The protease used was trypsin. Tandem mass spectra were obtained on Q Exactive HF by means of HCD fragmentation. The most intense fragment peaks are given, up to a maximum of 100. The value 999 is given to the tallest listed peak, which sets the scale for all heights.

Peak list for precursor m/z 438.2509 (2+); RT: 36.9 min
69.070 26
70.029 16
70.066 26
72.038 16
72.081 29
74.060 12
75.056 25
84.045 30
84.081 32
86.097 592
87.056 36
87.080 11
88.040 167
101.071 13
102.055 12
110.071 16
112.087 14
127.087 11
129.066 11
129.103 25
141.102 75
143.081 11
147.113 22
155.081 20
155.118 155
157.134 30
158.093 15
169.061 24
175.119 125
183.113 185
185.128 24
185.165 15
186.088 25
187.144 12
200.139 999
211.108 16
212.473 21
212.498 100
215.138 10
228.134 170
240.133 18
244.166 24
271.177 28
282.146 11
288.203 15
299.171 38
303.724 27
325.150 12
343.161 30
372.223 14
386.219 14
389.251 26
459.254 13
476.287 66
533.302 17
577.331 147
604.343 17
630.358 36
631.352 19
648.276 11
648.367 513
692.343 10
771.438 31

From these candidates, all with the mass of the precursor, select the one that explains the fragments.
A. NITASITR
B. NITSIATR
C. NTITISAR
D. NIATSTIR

D fits best. Matches (b and y ions) = 5 for A, 3 for B, 2 for C and 8 for D.

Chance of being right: 99%
Identified fragments: 74.060 immonium T | 86.097 immonium L/I | 87.056 a1+ | 112.087 immonium R-NH3 | 157.134 IA-CO internal | 158.093 y1-NH3+ | 175.119 y1+ | 185.128 IA internal | 187.144 TI-CO internal | 200.139 a2+ | 211.108 b2-NH3+ | 215.138 TI internal | 228.134 b2+ | 271.177 a3+ | 282.146 b3-NH3+ | 288.203 y2+ | 299.171 b3+ | 372.223 y3-NH3+ | 389.251 y3+ | 459.254 y4-NH3+ | 476.287 y4+ | 577.331 y5+ | 630.358 y6-H2O+ | 648.367 y6+